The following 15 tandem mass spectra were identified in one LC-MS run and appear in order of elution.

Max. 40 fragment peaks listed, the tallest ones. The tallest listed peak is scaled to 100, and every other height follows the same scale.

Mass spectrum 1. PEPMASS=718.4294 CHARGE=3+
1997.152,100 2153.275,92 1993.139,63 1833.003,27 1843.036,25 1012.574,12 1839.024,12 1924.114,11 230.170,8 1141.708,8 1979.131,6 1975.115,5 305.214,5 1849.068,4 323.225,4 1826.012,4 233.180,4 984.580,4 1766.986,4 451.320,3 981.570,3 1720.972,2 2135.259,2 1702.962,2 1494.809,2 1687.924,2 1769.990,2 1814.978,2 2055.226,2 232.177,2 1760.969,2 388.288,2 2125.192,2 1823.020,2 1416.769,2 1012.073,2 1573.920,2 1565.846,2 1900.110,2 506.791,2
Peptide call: [+304.2071]-K[+304.2071]C[+57.0215]DK[+304.2071]EEK[+304.2071], fairly confident, 90%
Precursor mass error: -0.2 ppm
Order not fixed by the main ion series: C2-D3, K4-E5
Peak labels: 451.320 y1, 1141.708 y4, 1416.769 y6, 1012.574 b3, 506.791 b3 2+, 1573.920 b5, 1702.962 b6, 984.580 a3, 2153.275 parent, 305.214 cleaved tag

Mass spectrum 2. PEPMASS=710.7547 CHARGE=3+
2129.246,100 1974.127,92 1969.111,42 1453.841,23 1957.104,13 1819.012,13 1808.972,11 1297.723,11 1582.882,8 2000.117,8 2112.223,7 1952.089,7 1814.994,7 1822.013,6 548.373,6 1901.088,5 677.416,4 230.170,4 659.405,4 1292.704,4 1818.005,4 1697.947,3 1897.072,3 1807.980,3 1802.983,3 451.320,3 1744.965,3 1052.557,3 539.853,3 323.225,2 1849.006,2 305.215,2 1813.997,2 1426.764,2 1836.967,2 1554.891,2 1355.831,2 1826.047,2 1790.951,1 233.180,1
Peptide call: [+304.2071]-K[+304.2071]ANRPYDEPK[+304.2071], fairly confident, 90%
Precursor mass error: +0.4 ppm
Taxon: Rattus norvegicus
Order not fixed by the main ion series: K1-R4, P5-D7
Peak labels: 451.320 y1, 548.373 y2, 677.416 y3, 1052.557 y6, 539.853 b4 2+, 1453.841 b7, 1582.882 b8, 659.405 y3-H2O, 1554.891 a8, 305.215 cleaved tag

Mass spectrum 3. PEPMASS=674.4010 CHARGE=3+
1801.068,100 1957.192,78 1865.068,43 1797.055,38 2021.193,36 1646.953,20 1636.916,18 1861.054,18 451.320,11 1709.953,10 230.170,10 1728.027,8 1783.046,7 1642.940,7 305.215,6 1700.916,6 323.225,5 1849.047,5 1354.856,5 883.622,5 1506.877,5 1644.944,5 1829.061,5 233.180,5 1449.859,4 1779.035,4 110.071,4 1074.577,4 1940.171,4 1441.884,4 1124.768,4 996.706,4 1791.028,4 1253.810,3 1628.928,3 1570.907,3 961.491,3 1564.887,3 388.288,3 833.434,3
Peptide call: [+304.2071]-GAM[+15.9949]STEQIK[+304.2071]K[+304.2071], fairly confident, 90%
Precursor mass error: +0.2 ppm
Taxon: Rattus norvegicus
Order not fixed by the main ion series: G1-M3
Peak labels: 451.320 y1, 883.622 y2, 996.706 y3, 1124.768 y4, 1253.810 y5, 1354.856 y6, 1441.884 y7, 1642.940 y9-NH3, 833.434 b6-CH4SO, 961.491 b7-CH4SO, 1074.577 b8-CH4SO, 1506.877 b9-CH4SO, 2021.193 parent, 305.215 cleaved tag

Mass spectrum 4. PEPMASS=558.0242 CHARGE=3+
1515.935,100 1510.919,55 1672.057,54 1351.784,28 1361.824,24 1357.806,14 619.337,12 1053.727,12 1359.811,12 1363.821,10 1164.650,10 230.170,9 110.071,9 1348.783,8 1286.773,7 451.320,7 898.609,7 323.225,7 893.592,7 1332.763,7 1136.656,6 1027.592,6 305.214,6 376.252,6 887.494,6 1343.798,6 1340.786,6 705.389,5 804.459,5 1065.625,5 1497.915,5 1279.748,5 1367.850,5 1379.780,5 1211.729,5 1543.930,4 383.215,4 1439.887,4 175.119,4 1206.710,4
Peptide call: [+304.2071]-AQDGLK[+304.2071]K[+304.2071], fairly confident, 90%
Precursor mass error: +0.4 ppm
Order not fixed by the main ion series: Q2-D3, G4-K6
Peak labels: 451.320 y1, 1053.727 y4, 376.252 b1, 619.337 b3, 1672.057 parent, 305.214 cleaved tag

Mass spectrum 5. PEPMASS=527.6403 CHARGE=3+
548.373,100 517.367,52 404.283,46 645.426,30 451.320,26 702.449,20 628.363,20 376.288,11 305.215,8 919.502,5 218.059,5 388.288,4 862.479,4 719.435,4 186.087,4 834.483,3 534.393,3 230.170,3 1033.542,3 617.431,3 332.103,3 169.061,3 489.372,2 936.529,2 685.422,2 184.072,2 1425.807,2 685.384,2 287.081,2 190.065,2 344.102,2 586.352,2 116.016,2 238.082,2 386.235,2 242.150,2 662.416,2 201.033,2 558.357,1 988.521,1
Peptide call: [+304.2071]-VIQGC[+57.0215]GNPK[+304.2071], confident, 99%
Precursor mass error: -0.7 ppm
Taxon: Rattus norvegicus
Order not fixed by the main ion series: none
Peak labels: 451.320 y1, 548.373 y2, 662.416 y3, 719.435 y4, 404.283 b1, 517.367 b2, 645.426 b3, 702.449 b4, 862.479 b5, 919.502 b6, 1033.542 b7, 685.422 b4-NH3, 376.288 a1, 489.372 a2, 617.431 a3, 834.483 a5, 186.087 int(QG), 190.065 int(GC[+57.0215]-CO), 218.059 int(GC[+57.0215]), 242.150 int(IQ), 332.103 int(C[+57.0215]GN), 305.215 cleaved tag

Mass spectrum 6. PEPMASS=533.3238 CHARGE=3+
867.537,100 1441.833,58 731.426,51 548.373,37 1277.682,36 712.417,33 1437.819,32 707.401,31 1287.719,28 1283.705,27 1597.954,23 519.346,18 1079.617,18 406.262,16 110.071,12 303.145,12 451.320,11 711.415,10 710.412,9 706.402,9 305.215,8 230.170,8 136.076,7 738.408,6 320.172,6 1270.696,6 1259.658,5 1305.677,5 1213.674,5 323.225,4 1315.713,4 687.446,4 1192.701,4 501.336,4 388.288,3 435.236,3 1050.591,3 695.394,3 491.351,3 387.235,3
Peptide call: [+304.2071]-TIPDYRPK[+304.2071], confident, 99%
Precursor mass error: +0.7 ppm
Taxon: Rattus norvegicus
Order not fixed by the main ion series: P3-D4, Y5-R6
Peak labels: 451.320 y1, 548.373 y2, 867.537 y4, 1079.617 y6, 1192.701 y7, 406.262 b1, 519.346 b2, 731.426 b4, 1050.591 b6, 687.446 y3-NH3, 501.336 b2-H2O, 491.351 a2, 1597.954 parent, 320.172 int(YR), 136.076 imm. Y, 305.215 cleaved tag

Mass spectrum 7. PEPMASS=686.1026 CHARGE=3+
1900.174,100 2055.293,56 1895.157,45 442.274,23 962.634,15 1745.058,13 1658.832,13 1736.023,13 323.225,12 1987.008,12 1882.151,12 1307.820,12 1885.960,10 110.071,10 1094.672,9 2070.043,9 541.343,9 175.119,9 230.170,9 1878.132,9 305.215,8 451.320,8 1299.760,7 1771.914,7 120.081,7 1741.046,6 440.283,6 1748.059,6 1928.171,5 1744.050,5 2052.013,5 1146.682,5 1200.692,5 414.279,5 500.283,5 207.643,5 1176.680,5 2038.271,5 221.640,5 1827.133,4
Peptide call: [+304.2071]-K[+304.2071]LEDLELK[+304.2071]R, fairly confident, 85%
Precursor mass error: -0.7 ppm
Taxon: Rattus norvegicus
Order not fixed by the main ion series: K1-D4, L5-K8
Peak labels: 175.119 y1, 962.634 y5, 1094.672 b4, 1882.151 b8, 305.215 cleaved tag

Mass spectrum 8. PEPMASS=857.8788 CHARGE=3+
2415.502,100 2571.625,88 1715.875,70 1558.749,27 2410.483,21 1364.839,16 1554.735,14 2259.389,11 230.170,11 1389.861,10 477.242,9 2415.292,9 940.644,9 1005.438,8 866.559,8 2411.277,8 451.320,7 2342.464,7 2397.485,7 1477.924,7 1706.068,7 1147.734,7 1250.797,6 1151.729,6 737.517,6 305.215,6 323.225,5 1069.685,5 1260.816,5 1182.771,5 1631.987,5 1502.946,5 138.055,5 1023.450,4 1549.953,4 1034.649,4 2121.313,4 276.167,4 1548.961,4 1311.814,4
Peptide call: [+304.2071]-K[+304.2071]EPALLELEGK[+304.2071]K[+304.2071], confident, 99%
Precursor mass error: -0.3 ppm
Taxon: Rattus norvegicus
Order not fixed by the main ion series: P3-A4, G10-K11
Peak labels: 451.320 y1, 940.644 y3, 1069.685 y4, 1182.771 y5, 1311.814 y6, 1706.068 y10, 737.517 b1, 866.559 b2, 1034.649 b4, 1147.734 b5, 1260.816 b6, 1389.861 b7, 1502.946 b8, 1631.987 b9, 2121.313 b11, 2571.625 parent, 305.215 cleaved tag

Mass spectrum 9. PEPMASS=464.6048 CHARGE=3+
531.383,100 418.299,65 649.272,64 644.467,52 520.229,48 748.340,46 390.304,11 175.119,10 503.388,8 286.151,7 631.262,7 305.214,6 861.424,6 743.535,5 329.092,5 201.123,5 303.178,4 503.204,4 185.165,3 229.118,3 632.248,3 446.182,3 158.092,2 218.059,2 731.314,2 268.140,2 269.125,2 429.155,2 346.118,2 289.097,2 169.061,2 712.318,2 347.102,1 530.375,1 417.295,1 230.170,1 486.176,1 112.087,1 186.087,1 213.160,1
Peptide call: [+304.2071]-LIIVEGC[+57.0215]QR, confident, 99%
Precursor mass error: -0.1 ppm
Order not fixed by the main ion series: G6-C7
Peak labels: 175.119 y1, 303.178 y2, 520.229 y4, 649.272 y5, 748.340 y6, 861.424 y7, 418.299 b1, 531.383 b2, 644.467 b3, 743.535 b4, 158.092 y1-NH3, 286.151 y2-NH3, 446.182 y3-NH3, 503.204 y4-NH3, 631.262 y5-H2O, 632.248 y5-NH3, 731.314 y6-NH3, 390.304 a1, 503.388 a2, 185.165 int(IV-CO), 201.123 int(VE-CO), 213.160 int(IV), 218.059 int(GC[+57.0215]), 229.118 int(VE), 289.097 int(C[+57.0215]Q), 329.092 int(EGC[+57.0215]-H2O), 346.118 int(GC[+57.0215]Q), 347.102 int(EGC[+57.0215]), 112.087 imm. R-NH3, 305.214 cleaved tag

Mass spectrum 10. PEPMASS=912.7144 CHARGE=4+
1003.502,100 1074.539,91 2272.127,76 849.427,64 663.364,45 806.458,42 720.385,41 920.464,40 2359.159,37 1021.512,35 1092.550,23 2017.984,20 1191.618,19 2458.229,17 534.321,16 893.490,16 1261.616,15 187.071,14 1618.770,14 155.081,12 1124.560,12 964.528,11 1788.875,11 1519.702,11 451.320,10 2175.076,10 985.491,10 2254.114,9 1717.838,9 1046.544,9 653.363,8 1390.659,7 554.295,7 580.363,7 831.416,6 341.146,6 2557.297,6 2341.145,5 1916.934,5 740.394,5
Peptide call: [+304.2071]-ASAEGEATAVVSPGVTQAVVEEHC[+57.0215]ASPEEK[+304.2071], confident, 99%
Precursor mass error: +0.1 ppm
Taxon: Rattus norvegicus
Order not fixed by the main ion series: A1-A3, V11-V15, P27-E28
Peak labels: 451.320 y1, 580.363 y2, 806.458 y4, 893.490 y5, 964.528 y6, 1124.560 y7, 1261.616 y8, 1390.659 y9, 1519.702 y10, 1618.770 y11, 1717.838 y12, 1788.875 y13, 1916.934 y14, 2017.984 y15, 534.321 b3, 663.364 b4, 720.385 b5, 849.427 b6, 920.464 b7, 1021.512 b8, 1092.550 b9, 1191.618 b10, 2254.114 y18-NH3, 2341.145 y19-NH3, 831.416 b6-H2O, 1003.502 b8-H2O, 1074.539 b9-H2O, 155.081 int(PG), 187.071 int(EG), 554.295 int(PGVTQA)

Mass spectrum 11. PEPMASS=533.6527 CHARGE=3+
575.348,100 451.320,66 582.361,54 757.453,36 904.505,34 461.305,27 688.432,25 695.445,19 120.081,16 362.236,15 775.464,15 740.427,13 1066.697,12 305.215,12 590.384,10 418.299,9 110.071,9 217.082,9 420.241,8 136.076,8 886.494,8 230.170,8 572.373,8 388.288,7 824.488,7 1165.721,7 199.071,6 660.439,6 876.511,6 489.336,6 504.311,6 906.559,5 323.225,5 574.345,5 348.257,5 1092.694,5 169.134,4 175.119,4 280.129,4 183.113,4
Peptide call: [+304.2071]-GVNISELMK[+304.2071], confident, 99%
Precursor mass error: +0.3 ppm
Taxon: Rattus norvegicus
Order not fixed by the main ion series: none
Peak labels: 451.320 y1, 582.361 y2, 695.445 y3, 824.488 y4, 362.236 b1, 461.305 b2, 575.348 b3, 688.432 b4, 775.464 b5, 904.505 b6, 757.453 b5-H2O, 886.494 b6-H2O, 660.439 a4, 876.511 a6, 199.071 int(SE-H2O), 217.082 int(SE), 305.215 cleaved tag

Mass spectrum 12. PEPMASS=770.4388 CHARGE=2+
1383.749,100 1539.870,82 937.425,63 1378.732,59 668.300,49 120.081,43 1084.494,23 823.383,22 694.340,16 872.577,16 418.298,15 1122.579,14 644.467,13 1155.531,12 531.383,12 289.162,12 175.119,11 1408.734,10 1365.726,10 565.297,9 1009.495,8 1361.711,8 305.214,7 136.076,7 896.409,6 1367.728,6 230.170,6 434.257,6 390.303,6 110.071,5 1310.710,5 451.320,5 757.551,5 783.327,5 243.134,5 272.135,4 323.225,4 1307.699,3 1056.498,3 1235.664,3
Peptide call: [+304.2071]-LLIIDYSENR, confident, 99%
Precursor mass error: +0.1 ppm
Taxon: Rattus norvegicus
Order not fixed by the main ion series: Y6-E8
Peak labels: 175.119 y1, 289.162 y2, 668.300 y5, 783.327 y6, 896.409 y7, 1009.495 y8, 1122.579 y9, 418.298 b1, 531.383 b2, 644.467 b3, 757.551 b4, 872.577 b5, 272.135 y2-NH3, 390.303 a1, 1539.870 parent, 136.076 imm. Y, 305.214 cleaved tag

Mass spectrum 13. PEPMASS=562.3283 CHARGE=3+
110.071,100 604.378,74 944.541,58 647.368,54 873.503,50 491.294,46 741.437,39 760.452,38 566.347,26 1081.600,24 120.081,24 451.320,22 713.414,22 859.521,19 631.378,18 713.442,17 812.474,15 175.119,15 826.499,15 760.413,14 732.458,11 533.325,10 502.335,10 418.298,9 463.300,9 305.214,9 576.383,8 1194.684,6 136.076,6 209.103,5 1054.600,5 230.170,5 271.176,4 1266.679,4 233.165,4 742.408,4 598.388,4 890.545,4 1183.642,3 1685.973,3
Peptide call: [+304.2071]-WIHALEETILR, confident, 99%
Precursor mass error: -0.1 ppm
Taxon: Rattus norvegicus
Order not fixed by the main ion series: T8-L10
Peak labels: 175.119 y1, 502.335 y4, 631.378 y5, 760.413 y6, 873.503 y7, 944.541 y8, 1081.600 y9, 1194.684 y10, 491.294 b1, 604.378 b2, 741.437 b3, 812.474 b4, 1054.600 b6, 1183.642 b7, 271.176 y2-NH3, 742.408 y6-H2O, 1266.679 b8-H2O, 463.300 a1, 576.383 a2, 713.442 a3, 209.103 int(HA), 110.071 imm. H, 305.214 cleaved tag

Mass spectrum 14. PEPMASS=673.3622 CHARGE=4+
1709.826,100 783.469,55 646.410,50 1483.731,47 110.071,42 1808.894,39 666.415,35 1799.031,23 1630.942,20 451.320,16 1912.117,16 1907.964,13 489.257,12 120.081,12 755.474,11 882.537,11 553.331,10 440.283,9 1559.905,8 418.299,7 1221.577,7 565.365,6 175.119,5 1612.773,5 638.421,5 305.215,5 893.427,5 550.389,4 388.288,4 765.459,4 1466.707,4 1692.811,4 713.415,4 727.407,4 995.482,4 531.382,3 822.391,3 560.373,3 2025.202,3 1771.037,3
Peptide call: [+304.2071]-IFTLGNSEFPVSWDNEVK[+304.2071], fairly confident, 90%
Precursor mass error: -1.9 ppm
Taxon: Rattus norvegicus
Order not fixed by the main ion series: L4-E16
Peak labels: 451.320 y1, 550.389 y2, 418.299 b1, 565.365 b2, 666.415 b3, 638.421 a3, 120.081 imm. F, 305.215 cleaved tag

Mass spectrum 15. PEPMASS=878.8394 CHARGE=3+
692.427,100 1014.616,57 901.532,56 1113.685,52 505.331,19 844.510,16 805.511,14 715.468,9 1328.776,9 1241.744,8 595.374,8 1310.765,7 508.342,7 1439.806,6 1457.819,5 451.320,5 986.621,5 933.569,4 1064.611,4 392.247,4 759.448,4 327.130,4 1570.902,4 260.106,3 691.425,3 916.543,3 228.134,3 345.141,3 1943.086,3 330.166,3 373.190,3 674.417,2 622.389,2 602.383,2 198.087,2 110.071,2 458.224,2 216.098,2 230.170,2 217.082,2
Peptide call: [+304.2071]-SIPLEGLVQSELMQLPSGK[+304.2071], confident, 99%
Precursor mass error: +0.2 ppm
Order not fixed by the main ion series: none
Peak labels: 451.320 y1, 508.342 y2, 595.374 y3, 692.427 y4, 805.511 y5, 933.569 y6, 1064.611 y7, 392.247 b1, 505.331 b2, 602.383 b3, 715.468 b4, 844.510 b5, 901.532 b6, 1014.616 b7, 1113.685 b8, 1241.744 b9, 1328.776 b10, 1457.819 b11, 1570.902 b12, 1943.086 b15, 674.417 y4-H2O, 916.543 y6-NH3, 1310.765 b10-H2O, 1439.806 b11-H2O, 986.621 a7, 198.087 int(QS-H2O), 216.098 int(QS), 217.082 int(SE), 228.134 int(VQ), 260.106 int(MQ), 327.130 int(QSE-H2O), 330.166 int(SEL), 345.141 int(QSE), 373.190 int(LMQ), 458.224 int(QSEL)

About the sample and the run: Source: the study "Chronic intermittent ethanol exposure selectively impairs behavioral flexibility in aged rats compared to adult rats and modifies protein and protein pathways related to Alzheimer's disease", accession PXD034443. Sampled organism(s): Rattus norvegicus. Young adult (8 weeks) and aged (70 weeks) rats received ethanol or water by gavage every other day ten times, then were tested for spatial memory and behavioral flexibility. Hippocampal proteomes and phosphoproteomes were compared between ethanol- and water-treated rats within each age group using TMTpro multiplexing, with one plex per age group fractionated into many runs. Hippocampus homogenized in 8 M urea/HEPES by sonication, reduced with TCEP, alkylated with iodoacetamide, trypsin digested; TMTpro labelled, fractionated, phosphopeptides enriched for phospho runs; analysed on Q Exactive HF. The sample: material: hippocampus; time: young adult (8 weeks old at start); tmt mix: ethanol gavage and water gavage rats; fraction: 10. The digest was prepared with trypsin. Spectra were acquired on Q Exactive HF.